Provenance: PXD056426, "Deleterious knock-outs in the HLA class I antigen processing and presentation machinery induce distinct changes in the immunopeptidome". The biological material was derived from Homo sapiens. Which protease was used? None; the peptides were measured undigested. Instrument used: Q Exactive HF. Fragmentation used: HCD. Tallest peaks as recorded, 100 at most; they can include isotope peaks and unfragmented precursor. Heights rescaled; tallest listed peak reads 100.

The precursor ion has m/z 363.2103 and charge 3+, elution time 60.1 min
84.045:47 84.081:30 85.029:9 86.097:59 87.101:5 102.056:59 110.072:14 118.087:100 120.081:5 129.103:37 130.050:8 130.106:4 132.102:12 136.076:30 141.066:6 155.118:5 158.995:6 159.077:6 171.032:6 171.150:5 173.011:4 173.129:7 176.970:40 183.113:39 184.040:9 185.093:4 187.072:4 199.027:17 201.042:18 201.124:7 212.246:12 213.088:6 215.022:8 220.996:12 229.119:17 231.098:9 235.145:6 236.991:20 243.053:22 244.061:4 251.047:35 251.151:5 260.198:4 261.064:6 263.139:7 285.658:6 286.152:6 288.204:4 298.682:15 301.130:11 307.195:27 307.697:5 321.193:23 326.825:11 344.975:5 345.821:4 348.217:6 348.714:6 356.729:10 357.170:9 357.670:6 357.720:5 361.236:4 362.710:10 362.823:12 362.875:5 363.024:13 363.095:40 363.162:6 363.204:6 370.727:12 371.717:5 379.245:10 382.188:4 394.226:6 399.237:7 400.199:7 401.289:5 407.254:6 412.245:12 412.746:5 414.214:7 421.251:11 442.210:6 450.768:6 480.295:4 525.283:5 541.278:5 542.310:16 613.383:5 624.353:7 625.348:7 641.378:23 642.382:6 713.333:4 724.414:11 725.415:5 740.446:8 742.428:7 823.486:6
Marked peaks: [(118.087, "y1"), (379.245, "b3"), (542.310, "b4"), (641.378, "b5"), (321.193, "b5^2+"), (740.446, "b6"), (370.727, "b6^2+"), (421.251, "b7^2+"), (229.119, "y2-18"), (361.236, "b3-18"), (525.283, "b4-17"), (624.353, "b5-17"), (823.486, "b7-18"), (412.245, "b7-18^2+"), (613.383, "a5"), (400.199, "internal HYV"), (414.214, "internal LHY"), (84.045, "immonium E-18"), (84.081, "immonium K-17"), (86.097, "immonium L/I"), (102.056, "immonium E"), (110.072, "immonium H"), (136.076, "immonium Y"), (87.101, "immonium L/I 13C"), (412.746, "b7-18^2+ 13C"), (642.382, "b5 13C")]
Best match: KLHYVVTEV 99%
Mods: none | Formula: C51H82N12O14 | Theoretical neutral mass: 1086.6073 Da | Error: +1.6 ppm | Backbone bonds with an ion: 6 of 8 | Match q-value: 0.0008 | Precursor neutral mass: 1086.609 Da | Residues the ladder does not order: K1-H3